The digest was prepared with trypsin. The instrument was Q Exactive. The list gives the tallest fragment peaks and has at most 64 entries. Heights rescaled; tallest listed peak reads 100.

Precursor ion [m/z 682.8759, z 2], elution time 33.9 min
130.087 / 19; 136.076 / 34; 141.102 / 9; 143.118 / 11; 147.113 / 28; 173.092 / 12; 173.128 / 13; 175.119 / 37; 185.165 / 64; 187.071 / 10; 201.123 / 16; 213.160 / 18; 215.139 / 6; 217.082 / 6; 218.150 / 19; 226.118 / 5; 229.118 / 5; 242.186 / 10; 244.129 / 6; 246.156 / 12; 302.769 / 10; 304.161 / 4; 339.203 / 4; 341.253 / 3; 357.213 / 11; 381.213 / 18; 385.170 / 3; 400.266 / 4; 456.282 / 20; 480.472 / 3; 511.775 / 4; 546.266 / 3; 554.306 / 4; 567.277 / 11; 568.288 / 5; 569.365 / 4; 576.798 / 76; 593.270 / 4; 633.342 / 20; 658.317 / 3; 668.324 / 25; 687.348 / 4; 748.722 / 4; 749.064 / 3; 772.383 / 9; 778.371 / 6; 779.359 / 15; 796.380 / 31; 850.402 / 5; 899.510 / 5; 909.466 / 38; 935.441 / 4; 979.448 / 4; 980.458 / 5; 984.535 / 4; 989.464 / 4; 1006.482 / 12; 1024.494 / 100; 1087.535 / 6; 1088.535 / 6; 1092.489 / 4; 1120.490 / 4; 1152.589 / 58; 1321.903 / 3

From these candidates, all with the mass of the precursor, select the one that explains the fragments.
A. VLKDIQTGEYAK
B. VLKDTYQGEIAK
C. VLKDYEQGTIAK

Candidate A, VLKDIQTGEYAK. Compare the matched b and y ions: 16 for A, 10 for B and 10 for C.

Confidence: firm, 99%
Peak assignments:
1024.49	y9
576.80	y10(2+)
185.17	a2
1152.59	y10
909.47	y8
136.08	imm(Y)
796.38	y7
147.11	y1
668.32	y6
456.28	b4
633.34	y11(2+)
218.15	y2
130.09	y1-17
381.21	y3
213.16	b2
201.12	y2-17
779.36	y7-17
1006.48	y9-18
567.28	y5
357.21	int. LKD
242.19	int. LK
187.07	int. GE
778.37	y7-18
244.13	int. KD
229.12	int. DI
568.29	y10-17(2+)
569.37	b5
984.54	b9
341.25	b3